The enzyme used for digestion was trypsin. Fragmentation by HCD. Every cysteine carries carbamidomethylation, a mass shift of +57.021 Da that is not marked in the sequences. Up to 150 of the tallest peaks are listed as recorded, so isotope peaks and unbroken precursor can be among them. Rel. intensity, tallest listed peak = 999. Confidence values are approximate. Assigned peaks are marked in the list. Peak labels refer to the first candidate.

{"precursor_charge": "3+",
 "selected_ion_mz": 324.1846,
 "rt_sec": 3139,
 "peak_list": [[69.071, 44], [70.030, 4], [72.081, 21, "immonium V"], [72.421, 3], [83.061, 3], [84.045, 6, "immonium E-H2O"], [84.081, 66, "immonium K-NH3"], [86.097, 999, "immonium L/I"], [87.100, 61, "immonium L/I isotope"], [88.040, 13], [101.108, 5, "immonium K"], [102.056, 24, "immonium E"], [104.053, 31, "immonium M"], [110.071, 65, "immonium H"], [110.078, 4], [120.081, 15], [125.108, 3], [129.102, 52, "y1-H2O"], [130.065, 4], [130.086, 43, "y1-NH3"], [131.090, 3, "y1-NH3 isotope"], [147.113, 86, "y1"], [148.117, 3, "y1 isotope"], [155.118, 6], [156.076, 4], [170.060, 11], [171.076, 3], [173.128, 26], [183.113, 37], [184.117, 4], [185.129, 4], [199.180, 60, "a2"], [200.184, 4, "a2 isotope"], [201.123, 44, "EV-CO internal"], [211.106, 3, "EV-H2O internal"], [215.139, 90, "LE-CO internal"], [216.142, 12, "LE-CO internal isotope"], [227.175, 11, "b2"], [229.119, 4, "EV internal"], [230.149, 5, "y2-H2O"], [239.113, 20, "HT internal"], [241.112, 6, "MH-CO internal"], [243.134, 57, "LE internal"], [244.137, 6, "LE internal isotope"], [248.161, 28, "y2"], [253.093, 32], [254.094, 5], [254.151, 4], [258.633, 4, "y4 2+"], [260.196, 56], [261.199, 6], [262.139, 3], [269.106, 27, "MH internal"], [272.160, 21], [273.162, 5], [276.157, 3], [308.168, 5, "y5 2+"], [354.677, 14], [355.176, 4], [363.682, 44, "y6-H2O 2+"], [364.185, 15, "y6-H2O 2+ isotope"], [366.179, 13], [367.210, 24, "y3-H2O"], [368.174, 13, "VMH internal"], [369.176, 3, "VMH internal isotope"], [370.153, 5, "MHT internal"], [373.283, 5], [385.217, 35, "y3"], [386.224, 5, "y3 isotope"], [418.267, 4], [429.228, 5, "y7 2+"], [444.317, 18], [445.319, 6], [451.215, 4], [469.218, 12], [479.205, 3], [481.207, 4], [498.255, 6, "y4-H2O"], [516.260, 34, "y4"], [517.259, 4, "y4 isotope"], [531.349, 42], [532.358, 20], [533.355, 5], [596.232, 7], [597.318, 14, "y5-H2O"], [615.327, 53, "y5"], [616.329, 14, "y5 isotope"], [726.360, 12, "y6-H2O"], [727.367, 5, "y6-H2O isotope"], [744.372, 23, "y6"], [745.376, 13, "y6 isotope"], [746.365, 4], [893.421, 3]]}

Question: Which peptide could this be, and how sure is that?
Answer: {"ILEVMHTK": "99%"}

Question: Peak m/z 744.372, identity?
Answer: The signal at m/z 744.372 corresponds to y6, namely the last 6 residues (EVMHTK), charge 1+.

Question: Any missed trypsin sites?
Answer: No.

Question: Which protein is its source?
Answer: Dedicator of cytokinesis protein 11 (DOCK11, Q5JSL3), residues 1749 to 1756.